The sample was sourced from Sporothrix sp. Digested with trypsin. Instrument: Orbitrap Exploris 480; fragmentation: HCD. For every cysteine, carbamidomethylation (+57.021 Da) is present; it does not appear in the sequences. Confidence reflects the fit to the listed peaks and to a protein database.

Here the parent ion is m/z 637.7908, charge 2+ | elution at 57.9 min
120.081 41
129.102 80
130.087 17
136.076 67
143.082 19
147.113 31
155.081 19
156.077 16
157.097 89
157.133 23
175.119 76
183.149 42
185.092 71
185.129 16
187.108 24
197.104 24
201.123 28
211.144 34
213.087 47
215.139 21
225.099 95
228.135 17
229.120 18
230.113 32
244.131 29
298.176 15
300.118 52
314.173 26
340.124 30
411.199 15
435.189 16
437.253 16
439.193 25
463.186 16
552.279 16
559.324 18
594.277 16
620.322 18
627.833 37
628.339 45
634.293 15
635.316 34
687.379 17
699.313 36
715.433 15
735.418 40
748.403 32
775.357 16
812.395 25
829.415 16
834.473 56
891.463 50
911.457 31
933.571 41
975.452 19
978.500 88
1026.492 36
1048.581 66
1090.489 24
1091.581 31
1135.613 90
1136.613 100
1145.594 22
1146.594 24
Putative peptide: SPDYIM[Oxidation]DVYR (prob. 99%)
Molecular formula: C56H83N13O19S
Theoretical neutral mass: 1273.5649 Da
Precursor mass error: +1.7 ppm
Share of listed intensity explained: 30%
Backbone bonds with an ion: 8 of 9
Precursor neutral mass: 1273.567 Da
Stretches of unproven order: V8-Y9
Fragment assignments:
120.081 41 ?
129.102 80 ?
130.087 17 ?
136.076 67 immonium Y
143.082 19 ?
147.113 31 ?
155.081 19 ?
156.077 16 ?
157.097 89 a2
157.133 23 ?
175.119 76 y1
183.149 42 ?
185.092 71 b2
185.129 16 ?
187.108 24 ?
197.104 24 ?
201.123 28 ?
211.144 34 ?
213.087 47 ?
215.139 21 ?
225.099 95 ?
228.135 17 ?
229.120 18 ?
230.113 32 ?
244.131 29 ?
298.176 15 ?
300.118 52 b3
314.173 26 ?
340.124 30 ?
411.199 15 ?
435.189 16 a4
437.253 16 y3
439.193 25 ?
463.186 16 b4
552.279 16 y4
559.324 18 ?
594.277 16 y9++
620.322 18 ?
627.833 37 ?
628.339 45 ?
634.293 15 ?
635.316 34 y5-CH4SO
687.379 17 ?
699.313 36 y5
715.433 15 ?
735.418 40 ?
748.403 32 y6-CH4SO
775.357 16 ?
812.395 25 y6
829.415 16 ?
834.473 56 ?
891.463 50 ?
911.457 31 y7-CH4SO
933.571 41 ?
975.452 19 y7
978.500 88 ?
1026.492 36 y8-CH4SO
1048.581 66 ?
1090.489 24 y8
1091.581 31 ?
1135.613 90 ?
1136.613 100 ?
1145.594 22 ?
1146.594 24 ?